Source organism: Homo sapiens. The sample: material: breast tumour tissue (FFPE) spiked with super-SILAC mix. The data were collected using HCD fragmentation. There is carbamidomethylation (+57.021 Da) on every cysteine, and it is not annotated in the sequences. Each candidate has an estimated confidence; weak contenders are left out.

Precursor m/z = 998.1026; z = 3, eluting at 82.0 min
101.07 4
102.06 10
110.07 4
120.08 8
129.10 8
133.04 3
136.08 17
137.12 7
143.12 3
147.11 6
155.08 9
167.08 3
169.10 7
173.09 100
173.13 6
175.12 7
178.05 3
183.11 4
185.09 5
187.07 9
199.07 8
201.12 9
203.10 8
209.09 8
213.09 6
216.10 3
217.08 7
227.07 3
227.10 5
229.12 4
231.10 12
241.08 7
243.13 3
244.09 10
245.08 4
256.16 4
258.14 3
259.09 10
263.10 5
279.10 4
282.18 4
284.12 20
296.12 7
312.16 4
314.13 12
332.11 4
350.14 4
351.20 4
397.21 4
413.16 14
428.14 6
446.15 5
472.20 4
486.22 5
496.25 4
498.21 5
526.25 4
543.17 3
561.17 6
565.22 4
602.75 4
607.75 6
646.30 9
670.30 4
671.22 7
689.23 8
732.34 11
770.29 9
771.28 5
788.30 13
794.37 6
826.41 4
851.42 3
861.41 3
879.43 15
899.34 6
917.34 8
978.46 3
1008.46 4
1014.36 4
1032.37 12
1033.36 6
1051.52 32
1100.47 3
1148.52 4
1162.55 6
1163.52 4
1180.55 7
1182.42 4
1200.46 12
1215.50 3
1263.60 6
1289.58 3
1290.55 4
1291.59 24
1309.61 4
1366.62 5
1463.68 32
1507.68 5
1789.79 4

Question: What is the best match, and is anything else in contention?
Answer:
#1 DGGSEDQVEDPALSEPGEEPQRPSPSEPG (very strong)

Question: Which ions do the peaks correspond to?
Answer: 101.07 is immonium Q, 102.06 is immonium E, 155.08 is y2-H2O, 167.08 is internal-PS-H2O, 169.10 is internal-PA, 173.09 is y2, 173.13 is internal-LS-CO, 183.11 is internal-LS-H2O, 185.09 is internal-PS, 187.07 is internal-GE, 199.07 is internal-SE-H2O, 201.12 is internal-LS, 209.09 is internal-EP-H2O, 213.09 is internal-DP, 216.10 is internal-DQ-CO, 217.08 is internal-SE, 227.07 is internal-ED-H2O, 227.10 is internal-EP, 229.12 is internal-VE, 231.10 is internal-EE-CO, 241.08 is internal-EE-H2O, 244.09 is internal-DQ, 245.08 is internal-ED, 259.09 is internal-EE, 282.18 is internal-PAL, 284.12 is y3-H2O, 296.12 is internal-SEP-H2O, 314.13 is internal-SEP, 332.11 is internal-SED, 397.21 is internal-DPAL, 413.16 is internal-EDPA, 428.14 is b5-H2O, 446.15 is b5, 472.20 is internal-EDQV, 486.22 is y5, 526.25 is y10++, 543.17 is b6-H2O, 561.17 is b6, 646.30 is y12-H2O++, 670.30 is y7, 671.22 is b7-H2O, 689.23 is b7, 732.34 is y14++, 770.29 is b8-H2O, 771.28 is b8-NH3, 788.30 is b8, 826.41 is y8, 899.34 is b9-H2O, 917.34 is b9, 1014.36 is b10-H2O, 1032.37 is b10, 1051.52 is y10, 1162.55 is y11-H2O, 1163.52 is y11-NH3, 1180.55 is y11, 1200.46 is b12, 1291.59 is y12-H2O, 1309.61 is y12, 1366.62 is y13, 1463.68 is y14

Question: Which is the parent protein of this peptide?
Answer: Protein phosphatase 1 regulatory subunit 1B (PPP1R1B, Q9UD71), residues 175 to 203.

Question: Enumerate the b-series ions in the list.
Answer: b5, b6, b7, b8, b9, b10 and b12.

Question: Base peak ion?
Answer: That peak, m/z 173.09, is y2: the last 2 residues (PG), charge 1+.

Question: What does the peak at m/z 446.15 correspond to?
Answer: m/z 446.15 is identified as b5, representing the first 5 residues (DGGSE), charge 1+.